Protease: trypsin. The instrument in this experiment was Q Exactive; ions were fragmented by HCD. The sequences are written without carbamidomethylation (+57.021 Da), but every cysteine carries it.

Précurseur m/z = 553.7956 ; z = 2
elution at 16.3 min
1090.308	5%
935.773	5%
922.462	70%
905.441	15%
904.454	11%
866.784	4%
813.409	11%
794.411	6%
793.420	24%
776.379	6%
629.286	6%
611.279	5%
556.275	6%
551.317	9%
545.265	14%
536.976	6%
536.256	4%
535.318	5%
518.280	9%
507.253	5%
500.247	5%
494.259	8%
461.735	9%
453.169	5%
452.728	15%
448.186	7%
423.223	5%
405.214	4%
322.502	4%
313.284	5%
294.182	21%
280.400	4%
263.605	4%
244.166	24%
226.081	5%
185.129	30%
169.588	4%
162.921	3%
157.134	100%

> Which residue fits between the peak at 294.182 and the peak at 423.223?
Measured gap 129.041 versus residue mass 129.043: a match to glutamate (E).

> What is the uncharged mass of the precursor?
Take the m/z, subtract 1.00728, multiply what remains by 2, and you get 1105.577 Da.

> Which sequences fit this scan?
1. AIENQKEFK (very strong, 99%)

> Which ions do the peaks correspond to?
a2	157.13
b2	185.13
y2	294.18
y3-18	405.21
y3	423.22
y7-18^2	452.73
y7^2	461.74
int. ENQK	500.25
y8^2	518.28
y4	551.32
b5	556.28
y6	793.42
b7	813.41
y7-18	904.45
y7-17	905.44
y7	922.46